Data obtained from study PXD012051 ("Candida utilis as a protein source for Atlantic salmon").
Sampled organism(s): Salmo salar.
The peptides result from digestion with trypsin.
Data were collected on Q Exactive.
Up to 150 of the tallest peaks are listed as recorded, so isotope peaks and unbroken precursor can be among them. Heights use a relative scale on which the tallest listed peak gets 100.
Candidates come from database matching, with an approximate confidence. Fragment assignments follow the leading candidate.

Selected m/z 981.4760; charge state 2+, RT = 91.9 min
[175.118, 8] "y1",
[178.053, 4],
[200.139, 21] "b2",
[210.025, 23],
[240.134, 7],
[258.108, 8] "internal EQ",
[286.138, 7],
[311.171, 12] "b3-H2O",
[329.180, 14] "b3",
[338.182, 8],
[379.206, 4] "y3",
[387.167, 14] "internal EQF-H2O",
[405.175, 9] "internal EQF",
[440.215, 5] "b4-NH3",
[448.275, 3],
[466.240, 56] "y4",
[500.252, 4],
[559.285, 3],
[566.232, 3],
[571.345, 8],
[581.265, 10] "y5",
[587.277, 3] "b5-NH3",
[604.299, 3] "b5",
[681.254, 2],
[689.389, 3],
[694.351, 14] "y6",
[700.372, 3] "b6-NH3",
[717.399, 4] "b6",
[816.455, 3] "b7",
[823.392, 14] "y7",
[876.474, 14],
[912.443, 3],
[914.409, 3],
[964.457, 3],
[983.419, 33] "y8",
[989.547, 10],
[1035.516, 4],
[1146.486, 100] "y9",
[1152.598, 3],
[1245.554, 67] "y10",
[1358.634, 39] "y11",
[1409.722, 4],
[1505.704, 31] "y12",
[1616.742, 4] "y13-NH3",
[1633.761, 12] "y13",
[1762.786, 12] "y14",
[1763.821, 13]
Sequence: AKEQFLVYC(cam)EIDSFGR (99%)
Molecular formula: C88H132N22O27S
Precursor mass error: +1.1 ppm
Residues whose order the peaks leave open: A1-K2, F14-G15